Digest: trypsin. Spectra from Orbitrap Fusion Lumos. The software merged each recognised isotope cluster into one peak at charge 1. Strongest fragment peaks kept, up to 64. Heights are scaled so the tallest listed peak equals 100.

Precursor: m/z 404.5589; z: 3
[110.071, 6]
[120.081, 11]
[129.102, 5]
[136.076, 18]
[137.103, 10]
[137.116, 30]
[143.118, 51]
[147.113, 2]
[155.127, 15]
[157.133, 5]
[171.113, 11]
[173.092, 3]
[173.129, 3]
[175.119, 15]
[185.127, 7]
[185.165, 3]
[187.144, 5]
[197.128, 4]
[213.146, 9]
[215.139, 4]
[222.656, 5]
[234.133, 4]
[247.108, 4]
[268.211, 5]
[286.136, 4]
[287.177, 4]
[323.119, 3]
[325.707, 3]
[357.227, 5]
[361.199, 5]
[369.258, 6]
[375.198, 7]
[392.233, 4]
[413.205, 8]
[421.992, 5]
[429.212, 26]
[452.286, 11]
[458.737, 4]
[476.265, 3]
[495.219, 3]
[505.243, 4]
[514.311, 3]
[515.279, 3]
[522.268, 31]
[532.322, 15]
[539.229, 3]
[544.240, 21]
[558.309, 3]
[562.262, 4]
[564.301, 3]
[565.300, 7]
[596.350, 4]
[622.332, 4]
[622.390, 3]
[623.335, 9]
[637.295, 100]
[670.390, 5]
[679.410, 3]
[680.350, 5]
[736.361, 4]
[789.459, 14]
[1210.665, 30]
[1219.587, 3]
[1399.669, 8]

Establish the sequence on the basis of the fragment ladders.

The precursor has m/z 404.5589 and charge 3+, which gives a neutral mass of 1210.655 Da.

y ions, from the C-terminus, starting at water plus a proton (19.018):
y1 155.127: +136.109 = K(+8.01)
y2 268.211: +113.084 = L/I
y3 369.258: +101.047 = T
y4 532.322: +163.064 = Y
From: last y ion; to: whole peptide (MH+); difference: 679.34 = a stretch of undetermined residues

The b series goes from the N-terminus, and its starting value is a proton (1.007):
b? 429.212: +428.205 = a stretch of undetermined residues
b? 544.240: +115.028 = D
b? 680.350: +136.110 = K(+8.01)

From these steps alone: [428.205]DK[+8.0142]YTLK[+8.0142]. Leu and Ile weigh the same, so both are written L.

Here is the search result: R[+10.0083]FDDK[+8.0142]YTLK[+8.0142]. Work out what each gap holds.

The gap of 428.205 is R[+10.0083]FD, calculated 428.205.
Total: 1210.656 Da calculated, 1210.655 Da from the precursor.

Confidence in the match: 99%
Assigned peaks: 155.127 y1, 268.211 y2, 369.258 y3, 532.322 y4, 392.233 y6++, 429.212 b3, 544.240 b4, 680.350 b5, 137.116 y1-H2O, 514.311 y4-H2O, 413.205 b6-H2O++, 120.081 F immonium, 136.076 Y immonium